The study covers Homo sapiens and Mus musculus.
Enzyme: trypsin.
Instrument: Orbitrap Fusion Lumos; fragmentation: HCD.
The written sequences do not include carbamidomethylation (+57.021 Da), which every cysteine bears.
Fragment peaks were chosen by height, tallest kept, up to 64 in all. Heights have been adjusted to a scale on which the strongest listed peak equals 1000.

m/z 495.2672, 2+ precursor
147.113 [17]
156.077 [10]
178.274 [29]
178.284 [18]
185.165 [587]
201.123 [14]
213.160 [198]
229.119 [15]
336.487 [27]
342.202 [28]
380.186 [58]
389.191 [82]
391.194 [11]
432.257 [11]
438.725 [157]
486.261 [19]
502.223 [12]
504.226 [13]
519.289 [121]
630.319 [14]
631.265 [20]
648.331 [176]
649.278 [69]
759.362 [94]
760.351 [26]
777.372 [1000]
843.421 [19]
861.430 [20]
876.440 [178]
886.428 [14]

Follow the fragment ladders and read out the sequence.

The precursor is at m/z 495.2672, its charge is 2+, and its neutral mass is 988.520 Da.

y series, C-terminal end first, starting from the mass of water plus a proton (19.018):
y1 147.113: +128.095 = K
y3 432.257: +285.144 = a gap that fits E + R, or V + W (order open)
y4 519.289: +87.032 = S
y5 648.331: +129.042 = E
y6 777.372: +129.041 = E
y7 876.440: +99.068 = V
From the last y ion up to MH+: 113.09 = L/I

b-ion ladder, read starting at the N-terminus, from a single proton (1.007):
b2 213.160: +212.153 = a gap that fits L/I + V (order open)
b3 342.202: +129.042 = E
b(n) 843.421: +501.219 = a gap, left open
Between the last b ion and the whole peptide (MH+ - H2O): 128.10 = K

Partial sequence: LVEES[gap 285.144]K. L stands for leucine or isoleucine, which have the same mass.

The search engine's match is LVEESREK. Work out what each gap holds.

The gap of 285.144 is RE, calculated 285.144.
Calculated mass 988.519 Da; observed 988.520 Da.

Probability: 99%
Labelled peaks: {"y(1) +K": 147.11, "y(3) +RE": 432.26, "y(4) +S": 519.29, "y(5) +E": 648.33, "y(6) +E": 777.37, "y(6)++": 389.19, "y(7) +V": 876.44, "y(7)++": 438.73, "b(2) +LV": 213.16, "b(3) +E": 342.20, "b(7)": 843.42, "y(5)-H2O": 630.32, "y(6)-H2O": 759.36, "y(6)-NH3": 760.35, "y(6)-H2O++": 380.19, "a(2)": 185.17, "precursor-H2O++": 486.26, "internal-VE-CO": 201.12, "internal-VE": 229.12, "internal-EESR": 502.22}